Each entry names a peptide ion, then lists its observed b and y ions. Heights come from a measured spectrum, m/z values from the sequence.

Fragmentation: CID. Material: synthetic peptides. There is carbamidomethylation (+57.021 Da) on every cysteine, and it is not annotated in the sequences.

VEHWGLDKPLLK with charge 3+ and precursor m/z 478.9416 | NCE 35
(1069.64, 1)(y(9)) (965.48, 1)(b(8)) (883.56, 4)(y(8)) (837.39, 8)(b(7)) (722.36, 5)(b(6)) (713.46, 5)(y(6)) (668.37, 25)(y(11)++) (644.86, 16)(b(11)++) (609.28, 7)(b(5)) (603.85, 100)(y(10)++)
(598.43, 4)(y(5)) (588.31, 3)(b(10)++) (552.26, 3)(b(4)) (535.32, 20)(y(9)++) (470.33, 12)(y(4)) (442.28, 4)(y(8)++) (366.18, 5)(b(3)) (357.23, 2)(y(6)++) (299.72, 3)(y(5)++) (235.67, 1)(y(4)++)
(229.12, 8)(b(2)) (183.59, 2)(b(3)++) (147.11, 1)(y(1))

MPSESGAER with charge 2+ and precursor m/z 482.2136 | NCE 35
(832.38, 31)(y(8)) (789.31, 4)(b(8)) (735.33, 35)(y(7)) (648.29, 8)(y(6)) (532.21, 3)(b(5)) (519.25, 24)(y(5)) (445.18, 8)(b(4)) (432.22, 9)(y(4)) (416.69, 100)(y(8)++) (375.20, 2)(y(3))
(368.17, 2)(y(7)++) (316.13, 3)(b(3)) (304.16, 2)(y(2)) (229.10, 8)(b(2)) (175.12, 4)(y(1))

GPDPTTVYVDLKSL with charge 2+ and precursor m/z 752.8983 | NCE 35
(1350.72, 10)(y(12)) (1286.66, 18)(b(12)) (1235.69, 67)(y(11)) (1158.57, 32)(b(11)) (1138.64, 8)(y(10)) (1045.48, 42)(b(10)) (1037.59, 19)(y(9)) (936.54, 30)(y(8)) (930.46, 40)(b(9)) (837.47, 100)(y(7))
(831.39, 20)(b(8)) (724.39, 44)(y(13)++) (687.35, 31)(b(13)++) (675.86, 12)(y(12)++) (674.41, 39)(y(6)) (668.33, 56)(b(7)) (643.83, 12)(b(12)++) (618.35, 84)(y(11)++) (575.34, 48)(y(5)) (569.26, 15)(b(6))
(519.30, 3)(y(9)++) (468.21, 15)(b(5)) (460.31, 33)(y(4)) (367.16, 2)(b(4)) (347.23, 17)(y(3)) (270.11, 15)(b(3)) (219.13, 3)(y(2))

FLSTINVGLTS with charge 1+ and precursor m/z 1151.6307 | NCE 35
(1046.59, 100)(b(10)) (945.54, 56)(b(9)) (891.48, 14)(y(9)) (832.46, 17)(b(8)) (804.45, 4)(y(8)) (775.43, 79)(b(7)) (703.40, 7)(y(7)) (676.37, 11)(b(6)) (590.31, 35)(y(6)) (562.32, 5)(b(5))
(476.27, 5)(y(5)) (449.24, 1)(b(4)) (377.20, 1)(y(4))

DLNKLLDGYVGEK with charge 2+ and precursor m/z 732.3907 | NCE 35
(1317.67, 5)(b(12)) (1235.66, 4)(y(11)) (1188.63, 2)(b(11)) (1131.60, 7)(b(10)) (1121.62, 11)(y(10)) (1032.54, 4)(b(9)) (993.53, 84)(y(9)) (880.44, 92)(y(8)) (869.47, 2)(b(8)) (812.45, 62)(b(7))
(767.36, 46)(y(7)) (697.42, 23)(b(6)) (674.88, 34)(y(12)++) (659.34, 1)(b(12)++) (652.33, 100)(y(6)) (618.34, 28)(y(11)++) (595.31, 5)(y(5)) (584.34, 32)(b(5)) (566.31, 18)(b(10)++) (561.31, 9)(y(10)++)
(471.26, 12)(b(4)) (435.24, 1)(b(8)++) (432.25, 10)(y(4)) (343.16, 7)(b(3)) (333.18, 13)(y(3)) (276.16, 1)(y(2)) (229.12, 2)(b(2))

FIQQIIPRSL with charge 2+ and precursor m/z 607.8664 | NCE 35
(1083.63, 1)(b(9)) (996.60, 1)(b(8)) (840.50, 4)(b(7)) (826.51, 23)(y(7)) (743.45, 68)(b(6)) (698.46, 24)(y(6)) (630.36, 23)(b(5)) (585.37, 44)(y(5)) (542.32, 22)(b(9)++) (534.33, 3)(y(9)++)
(517.28, 9)(b(4)) (498.80, 4)(b(8)++) (477.79, 2)(y(8)++) (472.29, 100)(y(4)) (389.22, 8)(b(3)) (375.24, 4)(y(3))

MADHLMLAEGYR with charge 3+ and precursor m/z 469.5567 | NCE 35
(883.42, 10)(b(8)) (839.41, 3)(y(7)) (812.38, 29)(b(7)) (708.37, 20)(y(6)) (699.30, 33)(b(6)) (638.31, 90)(y(11)++) (616.78, 3)(b(11)++) (602.79, 27)(y(10)++) (595.28, 71)(y(5)) (568.25, 8)(b(5))
(545.28, 4)(y(9)++) (535.24, 6)(b(10)++) (524.25, 100)(y(4)) (506.73, 46)(b(9)++) (455.17, 6)(b(4)) (442.21, 67)(b(8)++) (420.21, 8)(y(7)++) (406.69, 47)(b(7)++) (395.20, 82)(y(3)) (354.69, 22)(y(6)++)
(350.15, 13)(b(6)++) (338.18, 14)(y(2)) (318.11, 1)(b(3)) (298.15, 29)(y(5)++) (284.63, 6)(b(5)++) (262.63, 7)(y(4)++) (203.08, 4)(b(2)) (175.12, 11)(y(1))